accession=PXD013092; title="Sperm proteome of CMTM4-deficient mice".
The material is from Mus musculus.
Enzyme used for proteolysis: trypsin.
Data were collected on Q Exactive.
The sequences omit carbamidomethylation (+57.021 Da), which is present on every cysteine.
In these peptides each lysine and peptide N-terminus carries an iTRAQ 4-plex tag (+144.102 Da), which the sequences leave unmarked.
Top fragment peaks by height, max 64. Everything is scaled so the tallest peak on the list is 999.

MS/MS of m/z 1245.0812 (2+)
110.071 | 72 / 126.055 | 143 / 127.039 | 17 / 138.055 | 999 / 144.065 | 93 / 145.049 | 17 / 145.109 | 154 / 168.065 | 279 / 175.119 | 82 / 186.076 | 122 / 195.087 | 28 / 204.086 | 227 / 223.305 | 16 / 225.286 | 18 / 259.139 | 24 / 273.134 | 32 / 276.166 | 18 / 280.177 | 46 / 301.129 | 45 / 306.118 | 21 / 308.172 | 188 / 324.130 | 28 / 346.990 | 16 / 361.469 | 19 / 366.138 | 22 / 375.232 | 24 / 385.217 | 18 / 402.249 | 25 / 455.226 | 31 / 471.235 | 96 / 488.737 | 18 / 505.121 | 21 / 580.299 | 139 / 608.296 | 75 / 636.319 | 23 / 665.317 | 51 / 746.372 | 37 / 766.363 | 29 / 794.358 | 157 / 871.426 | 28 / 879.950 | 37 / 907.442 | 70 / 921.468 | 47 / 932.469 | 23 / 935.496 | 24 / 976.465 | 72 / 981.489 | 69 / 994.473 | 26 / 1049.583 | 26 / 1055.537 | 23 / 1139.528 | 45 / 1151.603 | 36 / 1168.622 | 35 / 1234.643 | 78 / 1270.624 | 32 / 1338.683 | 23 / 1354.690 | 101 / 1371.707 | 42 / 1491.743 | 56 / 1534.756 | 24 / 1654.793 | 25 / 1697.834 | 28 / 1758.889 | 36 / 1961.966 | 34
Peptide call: YYHGELSYLN(+730.26)VTR
Estimated confidence: 90%
Modifications: an N-glycan of composition HexNAc2Hex2 on N10 | Calculated mass: 2488.1503 Da | Precursor error: -1.0 ppm | Bonds covered: 11 of 12 | Order not fixed by the main ion series: Y8-L9
Annotation: {"y1": 175.119, "y2": 276.166, "y3": 375.232, "y10": 1151.603, "b1": 308.172, "b2": 471.235, "b3": 608.296, "b4": 665.317, "b5": 794.358, "b6": 907.442, "b7": 994.473, "b9": 1270.624, "y2-17": 259.139, "y11-17^2+": 636.319, "b7-18": 976.465, "b7-18^2+": 488.737, "b8-18": 1139.528, "a1": 280.177, "a3": 580.299, "a5": 766.363, "HexNAc fragment oxonium": 138.055, "HexNAc fragment oxonium": 144.065, "HexNAc-2H2O oxonium": 168.065, "HexNAc-H2O oxonium": 186.076, "HexNAc oxonium": 204.086, "HexHexNAc oxonium": 366.138, "Y0^2+": 879.950, "Y1^2+": 981.489, "Y0": 1758.889, "Y1": 1961.966, "internal HG": 195.087, "internal YH-28": 273.134, "internal YH": 301.129, "internal HGE-18": 306.118, "internal HGE": 324.130, "imm H": 110.071, "intact tag": 145.109}